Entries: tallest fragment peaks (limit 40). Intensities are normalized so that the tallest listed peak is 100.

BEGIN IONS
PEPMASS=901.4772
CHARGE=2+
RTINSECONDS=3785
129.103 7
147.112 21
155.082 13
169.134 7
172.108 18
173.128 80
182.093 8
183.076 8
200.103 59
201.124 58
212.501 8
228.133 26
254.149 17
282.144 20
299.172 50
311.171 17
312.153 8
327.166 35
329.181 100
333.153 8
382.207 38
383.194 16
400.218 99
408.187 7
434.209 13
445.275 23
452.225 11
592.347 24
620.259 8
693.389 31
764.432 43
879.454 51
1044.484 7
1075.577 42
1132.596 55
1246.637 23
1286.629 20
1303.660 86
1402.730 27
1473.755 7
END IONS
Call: TVQAVGNGPVDATFNAIK
Confidence in the match: 0.99
Other possibilities: none found
Backbone bonds with an ion: 13 of 17; Measured neutral mass: 1800.940 Da
Ions assigned: 147.112 = y_1; 445.275 = y_4; 592.347 = y_5; 693.389 = y_6; 764.432 = y_7; 879.454 = y_8; 1075.577 = y_10; 1132.596 = y_11; 1246.637 = y_12; 1303.660 = y_13; 1402.730 = y_14; 1473.755 = y_15; 201.124 = b_2; 329.181 = b_3; 400.218 = b_4; 129.103 = y_1-H2O; 1286.629 = y_13-NH3; 311.171 = b_3-H2O; 312.153 = b_3-NH3; 382.207 = b_4-H2O; 383.194 = b_4-NH3; 173.128 = a_2; 155.082 = GP internal; 172.108 = QA-CO internal; 200.103 = QA internal; 228.133 = VQ internal; 254.149 = GPV internal; 299.172 = VQA internal; 333.153 = FNA internal

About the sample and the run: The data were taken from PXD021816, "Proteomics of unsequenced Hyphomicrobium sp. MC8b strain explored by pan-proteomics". Sample source (organism): Hyphomicrobium sp. MC8b. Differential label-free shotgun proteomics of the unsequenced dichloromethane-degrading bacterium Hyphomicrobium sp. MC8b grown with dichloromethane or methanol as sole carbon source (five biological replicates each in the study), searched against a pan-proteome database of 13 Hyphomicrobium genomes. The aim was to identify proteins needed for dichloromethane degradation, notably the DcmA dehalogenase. Experimental condition: strain: MC8b; material: cells; medium: mineral minimal medium; time: exponential phase; genome: PRJEB40967. Proteins were subjected to digestion with trypsin. Recorded on Q Exactive HF.